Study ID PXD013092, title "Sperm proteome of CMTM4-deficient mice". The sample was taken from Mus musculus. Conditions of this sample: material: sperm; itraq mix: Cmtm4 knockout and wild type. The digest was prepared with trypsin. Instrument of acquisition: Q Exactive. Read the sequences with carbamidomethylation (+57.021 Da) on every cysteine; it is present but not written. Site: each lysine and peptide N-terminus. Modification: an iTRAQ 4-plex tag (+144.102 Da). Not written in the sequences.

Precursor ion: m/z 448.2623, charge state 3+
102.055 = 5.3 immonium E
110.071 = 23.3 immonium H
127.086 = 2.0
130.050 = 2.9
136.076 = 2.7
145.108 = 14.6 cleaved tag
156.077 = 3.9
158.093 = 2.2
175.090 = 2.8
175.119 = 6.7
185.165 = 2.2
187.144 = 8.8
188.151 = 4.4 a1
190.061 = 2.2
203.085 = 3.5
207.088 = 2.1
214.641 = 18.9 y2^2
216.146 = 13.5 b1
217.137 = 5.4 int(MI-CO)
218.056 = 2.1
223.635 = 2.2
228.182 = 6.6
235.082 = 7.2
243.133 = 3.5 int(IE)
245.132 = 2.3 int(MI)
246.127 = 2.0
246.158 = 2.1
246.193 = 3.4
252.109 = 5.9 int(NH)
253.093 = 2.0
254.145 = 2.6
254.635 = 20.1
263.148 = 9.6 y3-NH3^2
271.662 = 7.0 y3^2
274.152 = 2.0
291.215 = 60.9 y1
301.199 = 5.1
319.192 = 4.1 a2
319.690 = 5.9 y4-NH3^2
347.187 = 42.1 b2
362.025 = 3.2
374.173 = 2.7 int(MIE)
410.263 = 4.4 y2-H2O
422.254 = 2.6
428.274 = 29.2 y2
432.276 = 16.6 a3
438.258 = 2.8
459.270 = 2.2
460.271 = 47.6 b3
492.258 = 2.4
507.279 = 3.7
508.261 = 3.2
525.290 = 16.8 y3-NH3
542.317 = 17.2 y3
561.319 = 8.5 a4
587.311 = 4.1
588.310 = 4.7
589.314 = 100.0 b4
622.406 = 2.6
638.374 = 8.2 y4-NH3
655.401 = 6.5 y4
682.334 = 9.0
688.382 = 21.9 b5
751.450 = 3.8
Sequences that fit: {"AMIEVINHK": "almost certain"}
Modified residues: only the fixed ones
Calculated monoisotopic mass: 1341.7682 Da
Precursor error: -2.3 ppm
Intensity explained: 78%
Cleavages seen: 8 of 8
Organism: Mus musculus
Observed mass: 1341.765 Da
Stretches of unproven order: none